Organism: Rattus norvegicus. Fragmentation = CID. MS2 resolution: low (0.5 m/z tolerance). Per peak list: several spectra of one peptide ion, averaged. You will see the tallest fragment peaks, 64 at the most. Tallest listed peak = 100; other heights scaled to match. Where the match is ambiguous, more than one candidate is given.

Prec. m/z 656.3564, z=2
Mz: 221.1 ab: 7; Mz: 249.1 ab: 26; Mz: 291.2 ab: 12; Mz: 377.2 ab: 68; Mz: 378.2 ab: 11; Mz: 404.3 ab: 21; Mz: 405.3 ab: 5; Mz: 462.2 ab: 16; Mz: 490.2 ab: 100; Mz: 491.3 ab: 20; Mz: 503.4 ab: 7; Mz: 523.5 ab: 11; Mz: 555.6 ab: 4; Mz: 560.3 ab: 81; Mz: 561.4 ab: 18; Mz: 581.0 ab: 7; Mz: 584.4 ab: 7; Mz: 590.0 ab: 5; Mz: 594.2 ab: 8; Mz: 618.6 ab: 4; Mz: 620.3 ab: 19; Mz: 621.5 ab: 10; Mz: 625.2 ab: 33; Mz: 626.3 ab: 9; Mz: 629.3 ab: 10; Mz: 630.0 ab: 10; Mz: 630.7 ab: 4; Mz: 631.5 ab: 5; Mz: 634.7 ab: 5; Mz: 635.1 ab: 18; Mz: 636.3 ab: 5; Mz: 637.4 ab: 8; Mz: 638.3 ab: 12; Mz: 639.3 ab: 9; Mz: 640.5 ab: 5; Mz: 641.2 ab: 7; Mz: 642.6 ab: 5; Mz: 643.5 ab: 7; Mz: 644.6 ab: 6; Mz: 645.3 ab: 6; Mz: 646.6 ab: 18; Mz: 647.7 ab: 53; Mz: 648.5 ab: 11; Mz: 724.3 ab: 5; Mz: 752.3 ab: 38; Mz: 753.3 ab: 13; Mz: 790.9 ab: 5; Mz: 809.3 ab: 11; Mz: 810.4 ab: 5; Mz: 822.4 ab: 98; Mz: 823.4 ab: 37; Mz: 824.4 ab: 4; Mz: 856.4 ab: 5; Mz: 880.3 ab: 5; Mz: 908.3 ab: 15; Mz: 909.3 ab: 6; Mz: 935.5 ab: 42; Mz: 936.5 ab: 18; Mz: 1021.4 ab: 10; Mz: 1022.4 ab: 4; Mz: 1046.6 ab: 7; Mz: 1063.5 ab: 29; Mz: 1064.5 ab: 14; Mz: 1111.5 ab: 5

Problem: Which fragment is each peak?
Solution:
| m/z | ion |
|---|---|
| 291.2 | y3 +GSK |
| 404.3 | y4 +L |
| 503.4 | y5 +V |
| 560.3 | y6 +G |
| 822.4 | y8 +YV |
| 935.5 | y9 +L |
| 1063.5 | y10 +Q |
| 249.1 | b2 +Q[Gln->pyro-Glu]H |
| 377.2 | b3 +Q |
| 490.2 | b4 +L |
| 752.3 | b6 +YV |
| 809.3 | b7 +G |
| 908.3 | b8 +V |
| 1021.4 | b9 +L |
| 1046.6 | y10-NH3 |
| 523.5 | y10-H2O++ |
| 221.1 | a2 |
| 462.2 | a4 |
| 625.2 | a5 |
| 724.3 | a6 |
| 647.7 | parent-H2O++ |
| 378.2 | b3 13C |
| 405.3 | y4 13C |
| 491.3 | b4 13C |
| 561.4 | y6 13C |
| 753.3 | b6 13C |
| 810.4 | b7 13C |
| 823.4 | y8 13C |
| 909.3 | b8 13C |
| 936.5 | y9 13C |
| 1022.4 | b9 13C |
| 1064.5 | y10 13C |

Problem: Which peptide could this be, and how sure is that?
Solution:
* Q[Gln->pyro-Glu]HQLYVGVLGSK (prob. 99%)

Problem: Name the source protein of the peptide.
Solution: N(G),N(G)-dimethylarginine dimethylaminohydrolase 1 (Ddah1, O08557), residues 46 to 57.

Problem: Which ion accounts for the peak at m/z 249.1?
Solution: The peak at m/z 249.1 belongs to b2, i.e. the first 2 residues (QH), charge 1+.